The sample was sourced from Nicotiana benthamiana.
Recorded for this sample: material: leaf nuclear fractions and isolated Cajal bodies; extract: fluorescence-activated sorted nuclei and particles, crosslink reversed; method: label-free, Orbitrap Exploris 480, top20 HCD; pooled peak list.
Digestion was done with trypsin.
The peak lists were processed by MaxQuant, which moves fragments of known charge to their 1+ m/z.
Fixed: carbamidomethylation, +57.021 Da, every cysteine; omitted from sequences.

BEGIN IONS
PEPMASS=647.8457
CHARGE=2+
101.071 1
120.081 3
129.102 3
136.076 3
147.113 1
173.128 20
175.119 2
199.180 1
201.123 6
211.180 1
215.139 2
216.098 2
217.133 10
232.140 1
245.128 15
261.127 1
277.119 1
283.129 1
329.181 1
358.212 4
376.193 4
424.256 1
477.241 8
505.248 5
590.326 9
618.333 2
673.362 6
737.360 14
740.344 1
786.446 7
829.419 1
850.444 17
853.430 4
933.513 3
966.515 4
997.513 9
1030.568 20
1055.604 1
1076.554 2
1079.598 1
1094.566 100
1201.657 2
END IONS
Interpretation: TVPFIM[+15.9949]ITGSGR (firm)
Formula: C57H95N15O17S
Share of listed intensity explained: 90%
Cleavages seen: 9 of 11
Neutral mass: 1293.677 Da
Peak annotations: imm(F) (120.081); a2 (173.128); y1 (175.119); b2 (201.123); int(IT) (215.139); int(PF-28) (217.133); y2 (232.140); int(PF) (245.128); int(IM[+15.9949]) (261.127); int(PFI) (358.212); y4 (376.193); y5 (477.241); int(PFIM[+15.9949]) (505.248); y6 (590.326); int(PFIM[+15.9949]I) (618.333); y7-64 (673.362); y7 (737.360); y8-64 (786.446); y8 (850.444); y9-64 (933.513); y9 (997.513); y10-64 (1030.568); y10-18 (1076.554); y10 (1094.566)